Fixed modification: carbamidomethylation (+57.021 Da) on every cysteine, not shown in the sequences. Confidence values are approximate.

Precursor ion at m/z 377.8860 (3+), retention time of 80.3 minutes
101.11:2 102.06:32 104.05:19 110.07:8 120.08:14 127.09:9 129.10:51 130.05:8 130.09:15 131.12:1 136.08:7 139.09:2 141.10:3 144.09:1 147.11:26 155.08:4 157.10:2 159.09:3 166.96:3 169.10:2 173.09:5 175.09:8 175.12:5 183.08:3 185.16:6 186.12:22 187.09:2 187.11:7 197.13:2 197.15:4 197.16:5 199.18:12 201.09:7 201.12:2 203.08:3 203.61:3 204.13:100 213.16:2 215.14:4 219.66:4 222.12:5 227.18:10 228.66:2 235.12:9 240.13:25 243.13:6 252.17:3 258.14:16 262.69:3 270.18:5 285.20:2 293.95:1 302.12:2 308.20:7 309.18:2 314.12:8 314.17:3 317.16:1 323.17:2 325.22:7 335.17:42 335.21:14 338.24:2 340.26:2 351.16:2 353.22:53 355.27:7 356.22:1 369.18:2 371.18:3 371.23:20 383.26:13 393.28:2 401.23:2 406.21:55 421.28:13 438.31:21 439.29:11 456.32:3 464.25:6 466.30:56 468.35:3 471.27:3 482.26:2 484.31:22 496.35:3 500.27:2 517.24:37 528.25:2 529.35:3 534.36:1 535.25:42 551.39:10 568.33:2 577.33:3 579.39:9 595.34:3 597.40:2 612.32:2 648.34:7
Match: EKLLLEAMGK
How sure: confident
Alternatives: -
Modified residues: none; Chemical formula: C50H90N12O15S; Monoisotopic mass: 1130.6369 Da; Mass error: -0.7 ppm; Explained intensity: 72%; Bond coverage: 8 of 9; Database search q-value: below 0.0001; Source protein: Platelet glycoprotein V (Gp5, O08742); Protein positions: 555-564; Taxon: Mus musculus; Measured neutral mass: 1130.636 Da; Residues whose order the peaks leave open: E1-K2
Assignments: imm(K) 101.11 | a1 102.06 | imm(M) 104.05 | y1-H2O 129.10 | y1-NH3 130.09 | y1 147.11 | internal-EA-CO 173.09 | internal-AM-CO 175.09 | internal-EA-H2O 183.08 | y2-H2O 186.12 | y2-NH3 187.11 | internal-LL-CO 199.18 | internal-EA 201.09 | internal-AM 203.08 | y4++ 203.61 | y2 204.13 | internal-LE-CO 215.14 | internal-LL 227.18 | b2-H2O 240.13 | internal-LE 243.13 | b2 258.14 | internal-LEA 314.17 | y3-H2O 317.16 | y3 335.17 | internal-LLL 340.26 | b3-H2O 353.22 | internal-KLL 355.27 | internal-LLE 356.22 | b3 371.23 | y4 406.21 | a4 456.32 | b4-H2O 466.30 | internal-KLLL 468.35 | b4 484.31 | y5-H2O 517.24 | y5 535.25 | b5-H2O 579.39 | b5 597.40 | y6 648.34

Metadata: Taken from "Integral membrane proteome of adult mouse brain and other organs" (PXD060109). Source organism: Mus musculus. Proteins were cut into peptides with trypsin.